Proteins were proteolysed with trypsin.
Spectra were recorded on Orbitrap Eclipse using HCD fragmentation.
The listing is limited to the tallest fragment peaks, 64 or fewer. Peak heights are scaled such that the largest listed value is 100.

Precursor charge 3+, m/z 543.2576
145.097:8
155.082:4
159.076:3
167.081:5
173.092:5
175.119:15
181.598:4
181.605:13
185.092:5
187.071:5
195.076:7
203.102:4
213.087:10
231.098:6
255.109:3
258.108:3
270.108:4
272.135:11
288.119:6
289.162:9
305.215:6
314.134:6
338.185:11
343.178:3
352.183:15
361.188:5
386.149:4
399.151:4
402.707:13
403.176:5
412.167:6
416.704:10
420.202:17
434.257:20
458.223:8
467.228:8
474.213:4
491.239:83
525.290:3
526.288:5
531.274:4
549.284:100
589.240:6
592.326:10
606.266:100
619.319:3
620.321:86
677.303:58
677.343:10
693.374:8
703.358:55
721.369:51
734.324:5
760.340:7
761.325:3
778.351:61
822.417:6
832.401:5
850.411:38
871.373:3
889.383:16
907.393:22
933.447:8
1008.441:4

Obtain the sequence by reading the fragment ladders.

In neutral form, the 3+ precursor at m/z 543.2576 has a mass of 1626.751 Da.

The y ladder begins at 19.018 (water plus a proton) and is read from the C-terminus:
y1 175.119: +156.101 = R
y2 289.162: +114.043 = N
y3 420.202: +131.040 = M
y4 491.239: +71.037 = A
y5 606.266: +115.027 = D
y6 677.303: +71.037 = A
y7 778.351: +101.048 = T
y8 907.393: +129.042 = E
y9 1008.441: +101.048 = T
The last y ion falls 619.32 short of MH+, which corresponds to possibly E + W, after taking off the terminal +304.21

b series | from N-terminus | start H+ (1.007):
b1 434.257: +433.250 = E with the terminal +304.21
b2 549.284: +115.027 = D
b3 620.321: +71.037 = A
b4 721.369: +101.048 = T
b5 850.411: +129.042 = E

The spectrum matches (tmtpro)-EDATETADAMNR, whose calculated mass is 1626.748 Da.

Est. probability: 99%
Marked peaks: y(1) 175.119 | y(2) 289.162 | y(3) 420.202 | y(4) 491.239 | y(5) 606.266 | y(6) 677.303 | y(7) 778.351 | y(8) 907.393 | y(9) 1008.441 | b(1) 434.257 | b(2) 549.284 | b(3) 620.321 | b(4) 721.369 | b(5) 850.411 | y(2)-NH3 272.135 | y(3)-NH3 403.176 | y(4)-NH3 474.213 | y(5)-NH3 589.240 | y(7)-H2O 760.340 | y(7)-NH3 761.325 | y(8)-H2O 889.383 | b(2)-H2O 531.274 | b(4)-H2O 703.358 | b(5)-H2O 832.401 | b(6)-H2O 933.447 | a(3) 592.326 | a(4) 693.374 | a(5) 822.417 | AT-CO internal 145.097 | AT-H2O internal 155.082 | DA-CO internal 159.076 | AT internal 173.092 | DA internal 187.071 | TE-CO internal 203.102 | TE-H2O internal 213.087 | TE internal 231.098 | ADA internal 258.108 | DAT-H2O internal 270.108 | DAT internal 288.119 | intact tag 305.215